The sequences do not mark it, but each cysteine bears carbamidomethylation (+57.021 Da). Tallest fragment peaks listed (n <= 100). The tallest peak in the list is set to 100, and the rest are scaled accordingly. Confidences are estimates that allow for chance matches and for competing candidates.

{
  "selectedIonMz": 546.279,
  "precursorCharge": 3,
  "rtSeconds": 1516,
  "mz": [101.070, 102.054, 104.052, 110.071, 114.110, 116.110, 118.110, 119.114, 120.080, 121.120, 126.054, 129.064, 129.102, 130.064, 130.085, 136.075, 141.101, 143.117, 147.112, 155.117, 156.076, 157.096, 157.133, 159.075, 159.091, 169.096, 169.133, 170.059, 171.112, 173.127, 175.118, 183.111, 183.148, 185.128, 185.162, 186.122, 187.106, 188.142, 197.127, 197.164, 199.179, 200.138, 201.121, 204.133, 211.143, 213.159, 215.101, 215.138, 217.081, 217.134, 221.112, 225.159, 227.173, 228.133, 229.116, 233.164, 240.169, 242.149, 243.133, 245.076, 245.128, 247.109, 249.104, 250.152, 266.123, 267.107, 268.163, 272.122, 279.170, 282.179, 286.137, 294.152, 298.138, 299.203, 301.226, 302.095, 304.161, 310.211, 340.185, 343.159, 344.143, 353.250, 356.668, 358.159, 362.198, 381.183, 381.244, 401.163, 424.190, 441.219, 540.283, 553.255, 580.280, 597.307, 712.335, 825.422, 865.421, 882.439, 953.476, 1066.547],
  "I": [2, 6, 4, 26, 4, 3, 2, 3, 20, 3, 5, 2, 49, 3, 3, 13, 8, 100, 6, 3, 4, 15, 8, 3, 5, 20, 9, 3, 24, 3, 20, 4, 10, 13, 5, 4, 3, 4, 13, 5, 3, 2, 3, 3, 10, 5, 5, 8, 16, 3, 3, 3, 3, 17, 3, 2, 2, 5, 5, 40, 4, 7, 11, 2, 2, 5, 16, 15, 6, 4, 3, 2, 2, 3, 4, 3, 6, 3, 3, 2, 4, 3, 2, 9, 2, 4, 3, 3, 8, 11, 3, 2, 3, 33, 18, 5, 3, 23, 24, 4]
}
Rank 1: GIGVDELAGLDGVHER (99%)
Mods: none; Calculated monoisotopic mass: 1635.8216 Da; Explained intensity: 46%; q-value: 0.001; Neutral mass: 1635.815 Da; Termini: one end was not made by the enzyme
Interpreted peaks: 102.054 imm. E; 110.071 imm. H; 143.117 a2; 171.112 b2; 175.118 y1; 200.138 a3; 221.112 y3++; 228.133 b3; 242.149 LAG internal; 272.122 GVD internal; 286.137 GLD internal; 294.152 GVH internal; 304.161 y2; 343.159 GLDG internal; 344.143 VDE internal; 356.668 y6++; 358.159 DEL internal; 401.163 GVDE internal; 424.190 y3-NH3; 441.219 y3; 540.283 y4; 553.255 b6-H2O; 580.280 y5-NH3; 597.307 y5; 712.335 y6; 825.422 y7; 865.421 y8-NH3; 882.439 y8; 953.476 y9; 1066.547 y10

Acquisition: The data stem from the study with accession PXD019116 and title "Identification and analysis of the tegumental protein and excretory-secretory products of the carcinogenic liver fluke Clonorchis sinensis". Species listed for the study: Rattus norvegicus and Clonorchis sinensis. Proteins in urea lysis buffer were acetone precipitated, reduced, alkylated and trypsin digested, then desalted on Strata X SPE. NanoLC (EASY-nLC 1000, C18) coupled to an LTQ Orbitrap Elite, data-dependent top-20 HCD. Recorded for this sample: time: adult stage. Proteins were digested with trypsin. The instrument in this experiment was LTQ Orbitrap Elite.